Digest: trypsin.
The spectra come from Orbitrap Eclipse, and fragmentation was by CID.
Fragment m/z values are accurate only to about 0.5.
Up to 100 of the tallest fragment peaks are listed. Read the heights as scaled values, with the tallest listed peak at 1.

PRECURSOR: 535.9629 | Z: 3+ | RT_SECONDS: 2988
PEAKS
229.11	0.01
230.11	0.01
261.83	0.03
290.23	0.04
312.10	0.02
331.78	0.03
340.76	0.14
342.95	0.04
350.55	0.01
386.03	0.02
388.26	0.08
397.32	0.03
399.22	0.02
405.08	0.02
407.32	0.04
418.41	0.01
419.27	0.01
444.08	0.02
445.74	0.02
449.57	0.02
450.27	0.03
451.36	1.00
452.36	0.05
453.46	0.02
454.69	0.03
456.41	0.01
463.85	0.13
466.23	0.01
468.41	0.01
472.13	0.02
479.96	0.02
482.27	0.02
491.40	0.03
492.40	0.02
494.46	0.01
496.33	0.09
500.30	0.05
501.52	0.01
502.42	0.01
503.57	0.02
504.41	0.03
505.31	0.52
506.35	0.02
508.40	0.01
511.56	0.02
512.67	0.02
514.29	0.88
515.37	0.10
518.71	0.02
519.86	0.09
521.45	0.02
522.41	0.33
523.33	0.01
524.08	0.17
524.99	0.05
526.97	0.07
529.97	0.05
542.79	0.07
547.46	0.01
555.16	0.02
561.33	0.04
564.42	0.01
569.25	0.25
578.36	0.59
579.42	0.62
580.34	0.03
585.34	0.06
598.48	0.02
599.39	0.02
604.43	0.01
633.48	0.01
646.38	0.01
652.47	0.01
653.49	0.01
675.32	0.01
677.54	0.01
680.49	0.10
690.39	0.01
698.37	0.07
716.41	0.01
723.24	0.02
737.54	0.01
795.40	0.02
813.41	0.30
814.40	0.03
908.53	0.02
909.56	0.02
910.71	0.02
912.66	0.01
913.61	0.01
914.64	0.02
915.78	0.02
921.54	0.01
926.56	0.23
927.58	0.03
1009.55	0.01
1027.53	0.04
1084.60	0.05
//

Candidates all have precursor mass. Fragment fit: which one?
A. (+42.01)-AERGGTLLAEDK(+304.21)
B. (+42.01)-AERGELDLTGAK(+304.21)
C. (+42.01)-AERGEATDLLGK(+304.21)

Selected: B, (+42.01)-AERGELDLTGAK(+304.21).

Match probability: 0.99
Fragment annotation:
| m/z | ion |
|---|---|
| 451.36 | y(1)+ +K(+304.21) |
| 522.41 | y(2)+ +A |
| 261.83 | y(2)++ |
| 579.42 | y(3)+ +G |
| 290.23 | y(3)++ |
| 680.49 | y(4)+ +T |
| 397.32 | y(5)++ +L |
| 511.56 | y(7)++ +LD |
| 399.22 | b(3)+ +(+42.01)-AER |
| 585.34 | b(5)+ +GE |
| 698.37 | b(6)+ +L |
| 813.41 | b(7)+ +D |
| 407.32 | b(7)++ |
| 926.56 | b(8)+ +L |
| 463.85 | b(8)++ |
| 1027.53 | b(9)+ +T |
| 514.29 | b(9)++ |
| 1084.60 | b(10)+ +G |
| 542.79 | b(10)++ |
| 578.36 | b(11)++ +A |
| 504.41 | y(2)-H2O+ |
| 795.40 | b(7)-H2O+ |
| 569.25 | b(11)-H2O++ |
| 340.76 | y(4)++ or b(6)-H2O++ |
| 505.31 | b(9)-H2O++ or y(2)-NH3+ |
| 452.36 | y(1)+ isotope |
| 523.33 | y(2)+ isotope |
| 580.34 | y(3)+ isotope |
| 814.40 | b(7)+ isotope |
| 927.58 | b(8)+ isotope |